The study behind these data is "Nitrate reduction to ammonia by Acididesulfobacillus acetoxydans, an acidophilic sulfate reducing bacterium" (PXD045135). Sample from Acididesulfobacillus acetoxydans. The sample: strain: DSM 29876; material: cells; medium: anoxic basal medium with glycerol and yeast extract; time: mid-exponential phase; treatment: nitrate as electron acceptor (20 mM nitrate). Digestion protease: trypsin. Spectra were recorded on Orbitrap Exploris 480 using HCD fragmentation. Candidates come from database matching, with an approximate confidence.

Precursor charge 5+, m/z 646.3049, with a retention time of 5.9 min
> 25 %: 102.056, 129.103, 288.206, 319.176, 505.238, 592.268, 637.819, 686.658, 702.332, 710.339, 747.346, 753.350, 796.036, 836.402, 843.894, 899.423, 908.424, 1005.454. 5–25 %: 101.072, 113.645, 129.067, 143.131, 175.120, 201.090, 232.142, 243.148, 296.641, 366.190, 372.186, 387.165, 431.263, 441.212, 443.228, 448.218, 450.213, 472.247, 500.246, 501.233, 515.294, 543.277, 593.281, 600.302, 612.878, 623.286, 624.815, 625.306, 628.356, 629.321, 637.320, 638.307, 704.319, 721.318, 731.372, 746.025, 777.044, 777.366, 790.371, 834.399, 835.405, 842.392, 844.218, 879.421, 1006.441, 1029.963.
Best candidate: VKDEAGGGQGAEAGGKEPGEPRQTAEESGESGR, probability 99%
Molecular formula: C128H207N43O55 | Calculated mass: 3226.4723 Da | Precursor error: +4.9 ppm | Intensity explained: 60% | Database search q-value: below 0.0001 | Protein: Protein GrpE (grpE, A0A8S0VVF0) | Precursor neutral mass: 3226.488 Da | Order not fixed by the main ion series: V1-E4, G7-Q9, G14-K16, P18-E20, P21-E26
Assigned peaks:
101.072	immonium Q
102.056	immonium E
129.067	int AG
175.120	y_1
201.090	int EA
232.142	y_2
243.148	int GGK
296.641	y_6++
319.176	y_3
441.212	b_10-H2O++
448.218	y_4
450.213	b_10++
472.247	b_4
505.238	y_5
543.277	b_5
592.268	y_6
600.302	b_6
686.658	y_20+++
702.332	y_13++
710.339	y_21+++
721.318	y_7
753.350	y_22+++
777.044	y_23+++
796.036	y_24+++
836.402	b_26+++
842.392	b_9
843.894	y_16++
879.421	b_27+++
899.423	b_10
908.424	y_17++